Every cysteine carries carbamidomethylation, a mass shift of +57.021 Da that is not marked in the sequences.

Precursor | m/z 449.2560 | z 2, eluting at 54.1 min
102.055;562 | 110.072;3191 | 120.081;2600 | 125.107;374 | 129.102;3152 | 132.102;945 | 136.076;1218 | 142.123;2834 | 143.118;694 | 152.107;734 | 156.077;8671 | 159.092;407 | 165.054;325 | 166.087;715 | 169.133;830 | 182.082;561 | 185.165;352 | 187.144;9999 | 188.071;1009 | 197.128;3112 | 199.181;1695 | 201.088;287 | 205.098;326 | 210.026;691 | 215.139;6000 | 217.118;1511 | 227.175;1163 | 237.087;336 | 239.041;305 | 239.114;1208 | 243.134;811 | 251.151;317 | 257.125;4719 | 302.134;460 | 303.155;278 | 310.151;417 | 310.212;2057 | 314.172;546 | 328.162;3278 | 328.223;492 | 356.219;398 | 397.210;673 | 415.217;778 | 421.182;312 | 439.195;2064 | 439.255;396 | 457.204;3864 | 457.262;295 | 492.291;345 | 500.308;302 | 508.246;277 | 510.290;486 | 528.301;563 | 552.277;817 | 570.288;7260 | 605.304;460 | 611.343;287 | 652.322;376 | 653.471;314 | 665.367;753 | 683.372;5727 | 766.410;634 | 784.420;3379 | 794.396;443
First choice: ITILEATH (very strong, 99%)
Mods: none | Intensity explained: 74% | Bonds covered: 7 of 7 | Measured neutral mass: 896.497 Da | Specificity: one end was not made by the enzyme | Residues whose order the peaks leave open: none
Ion assignments:
imm. E	102.055
imm. H	110.072
y1	156.077
a2	187.144
b2-H2O	197.128
internal IL-CO	199.181
internal EA	201.088
b2	215.139
internal IL	227.175
y2-H2O	239.114
internal LE	243.134
y2	257.125
internal EAT	302.134
y3-H2O	310.151
b3-H2O	310.212
internal LEA	314.172
y3	328.162
b3	328.223
internal ILE	356.219
internal LEAT	415.217
y4-H2O	439.195
y4	457.204
internal TILE	457.262
y5-H2O	552.277
y5	570.288
y6-H2O	665.367
y6	683.372
y7-H2O	766.410
y7	784.420

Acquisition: Material from Homo sapiens was analysed. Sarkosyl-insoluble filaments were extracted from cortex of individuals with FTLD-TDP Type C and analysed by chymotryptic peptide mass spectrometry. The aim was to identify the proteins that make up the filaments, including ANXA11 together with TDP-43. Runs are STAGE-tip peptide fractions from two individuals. Recorded for this sample: material: prefrontal cortex, sarkosyl-insoluble filament extract; clinical group: FTLD-TDP type C; extract: sarkosyl-insoluble, chymotrypsin digest; fraction: 3. The proteins had been digested by chymotrypsin. Run on Q Exactive Plus, fragmented with HCD.